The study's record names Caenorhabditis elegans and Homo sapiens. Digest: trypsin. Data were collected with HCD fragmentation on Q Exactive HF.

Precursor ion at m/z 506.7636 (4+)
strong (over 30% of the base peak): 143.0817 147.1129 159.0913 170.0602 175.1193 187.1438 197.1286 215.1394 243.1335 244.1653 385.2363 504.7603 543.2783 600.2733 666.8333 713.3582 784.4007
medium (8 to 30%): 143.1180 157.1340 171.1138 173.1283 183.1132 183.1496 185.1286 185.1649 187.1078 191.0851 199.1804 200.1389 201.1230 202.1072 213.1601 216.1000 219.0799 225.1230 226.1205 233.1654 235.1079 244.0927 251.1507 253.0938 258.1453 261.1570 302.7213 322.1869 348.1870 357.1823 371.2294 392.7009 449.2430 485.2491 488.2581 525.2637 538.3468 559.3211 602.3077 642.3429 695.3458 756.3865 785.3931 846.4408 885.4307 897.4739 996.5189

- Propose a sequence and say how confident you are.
  KLEGDVNELEIALDHSNK
Estimated confidence: 99%
Other candidates: none

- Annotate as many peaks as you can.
  147.1129,y1
261.1570,y2
348.1870,y3
357.1823,y6(2+)
371.2294,b3
392.7009,y7(2+)
449.2430,y8(2+)
485.2491,y4
504.7603,y9-H2O(2+)
525.2637,b5-H2O
543.2783,b5
600.2733,y5
642.3429,b6
695.3458,y6-H2O
713.3582,y6
756.3865,b7
784.4007,y7
885.4307,b8
897.4739,y8

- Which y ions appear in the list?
  y1, y2, y3, y4, y5, y6, y7 and y8.

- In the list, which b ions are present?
  b3, b5, b6, b7 and b8.

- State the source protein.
  MYOsin heavy chain structural genes (myo-5, Q21000, Caenorhabditis elegans), residues 1627 to 1644.